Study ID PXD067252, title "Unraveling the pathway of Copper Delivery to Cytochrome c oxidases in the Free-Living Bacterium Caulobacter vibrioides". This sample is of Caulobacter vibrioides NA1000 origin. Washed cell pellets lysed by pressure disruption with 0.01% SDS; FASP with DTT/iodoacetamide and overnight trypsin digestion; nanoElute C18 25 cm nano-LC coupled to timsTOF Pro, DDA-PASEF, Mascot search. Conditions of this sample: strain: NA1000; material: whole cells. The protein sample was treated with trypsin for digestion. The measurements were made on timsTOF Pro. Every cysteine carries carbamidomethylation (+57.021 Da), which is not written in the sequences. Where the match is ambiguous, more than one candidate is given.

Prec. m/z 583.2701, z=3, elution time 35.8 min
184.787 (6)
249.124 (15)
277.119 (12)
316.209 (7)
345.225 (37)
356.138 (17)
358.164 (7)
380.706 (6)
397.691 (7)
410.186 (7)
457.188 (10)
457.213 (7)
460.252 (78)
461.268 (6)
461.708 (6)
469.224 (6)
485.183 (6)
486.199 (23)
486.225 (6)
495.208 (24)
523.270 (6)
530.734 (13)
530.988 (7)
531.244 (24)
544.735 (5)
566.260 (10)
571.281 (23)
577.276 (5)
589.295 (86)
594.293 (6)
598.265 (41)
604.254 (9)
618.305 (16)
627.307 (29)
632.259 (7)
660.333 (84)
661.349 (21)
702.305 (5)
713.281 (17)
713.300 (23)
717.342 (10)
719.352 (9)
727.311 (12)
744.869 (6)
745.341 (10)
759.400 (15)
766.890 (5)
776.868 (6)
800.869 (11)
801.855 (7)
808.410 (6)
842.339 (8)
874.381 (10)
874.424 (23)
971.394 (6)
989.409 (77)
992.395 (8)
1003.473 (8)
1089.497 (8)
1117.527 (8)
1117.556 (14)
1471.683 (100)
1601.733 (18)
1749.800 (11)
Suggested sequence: FESMHLEDVAEDAVR 99%
Molecular formula: C74H114N20O27S | Calculated monoisotopic mass: 1746.7883 Da | Mass error: +0.1 ppm | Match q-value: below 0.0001 | From protein: Non-motile and phage-resistance protein (pleC, P37894) | Neutral mass: 1746.788 Da
Assigned peaks: 249.124 (a2) | 277.119 (b2) | 345.225 (y3) | 356.138 (internal-SMH) | 358.164 (internal-LED) | 460.252 (y4) | 469.224 (internal-SMHL) | 485.183 (internal-ESMH) | 486.199 (b8-H2O++) | 495.208 (b8++) | 544.735 (b9++) | 571.281 (y5-H2O) | 577.276 (parent-H2O+++) | 589.295 (y5) | 604.254 (a5) | 618.305 (y11-H2O++) | 627.307 (y11++) | 632.259 (b5) | 660.333 (y6) | 702.305 (b12++) | 717.342 (a6) | 745.341 (b6) | 759.400 (y7) | 800.869 (y14++) | 874.381 (b7) | 874.424 (y8) | 971.394 (b8-H2O) | 989.409 (b8) | 1003.473 (y9) | 1471.683 (y13)